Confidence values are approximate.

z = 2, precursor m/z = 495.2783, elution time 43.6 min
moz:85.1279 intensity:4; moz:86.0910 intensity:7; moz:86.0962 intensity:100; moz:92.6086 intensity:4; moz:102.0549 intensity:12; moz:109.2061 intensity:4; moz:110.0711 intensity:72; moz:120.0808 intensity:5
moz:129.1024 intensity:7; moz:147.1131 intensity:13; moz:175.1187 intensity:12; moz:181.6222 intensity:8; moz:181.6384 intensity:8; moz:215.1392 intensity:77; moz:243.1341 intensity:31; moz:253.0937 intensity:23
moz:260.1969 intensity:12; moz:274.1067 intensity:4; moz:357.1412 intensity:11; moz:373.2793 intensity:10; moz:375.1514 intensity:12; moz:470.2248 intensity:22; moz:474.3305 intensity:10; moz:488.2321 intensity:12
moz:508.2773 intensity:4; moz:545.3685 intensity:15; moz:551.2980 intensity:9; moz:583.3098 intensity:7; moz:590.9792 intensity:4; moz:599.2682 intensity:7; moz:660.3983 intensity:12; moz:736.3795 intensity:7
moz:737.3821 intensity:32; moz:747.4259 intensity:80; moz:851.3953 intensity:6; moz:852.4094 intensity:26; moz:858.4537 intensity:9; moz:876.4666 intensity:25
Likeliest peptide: LESDATLLK
Estimated confidence: high, 99%
Modifications: none; Precursor error: -2.0 ppm; Intensity explained: 60%; Cleavages seen: 8 of 8; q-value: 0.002; Precursor neutral mass: 988.542 Da
Interpreted peaks: 86.0962 = Imm-L/I; 102.0549 = Imm-E; 129.1024 = y1-H2O; 147.1131 = y1; 215.1392 = a2; 243.1341 = b2; 260.1969 = y2; 373.2793 = y3; 375.1514 = internal SDAT; 474.3305 = y4; 545.3685 = y5; 599.2682 = b6-H2O; 660.3983 = y6; 747.4259 = y7; 858.4537 = y8-H2O; 876.4666 = y8

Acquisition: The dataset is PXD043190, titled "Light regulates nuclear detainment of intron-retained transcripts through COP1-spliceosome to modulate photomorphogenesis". The specimen is from Arabidopsis thaliana. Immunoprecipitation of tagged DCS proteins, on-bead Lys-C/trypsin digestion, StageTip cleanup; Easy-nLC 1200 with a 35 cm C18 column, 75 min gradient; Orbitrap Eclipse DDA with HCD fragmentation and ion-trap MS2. Experimental condition: genotype: DCS3 overexpression (HA tag); treatment: immunoprecipitation bait DCS3 (HA tag). Proteins were digested with trypsin. Method used for fragmentation: HCD.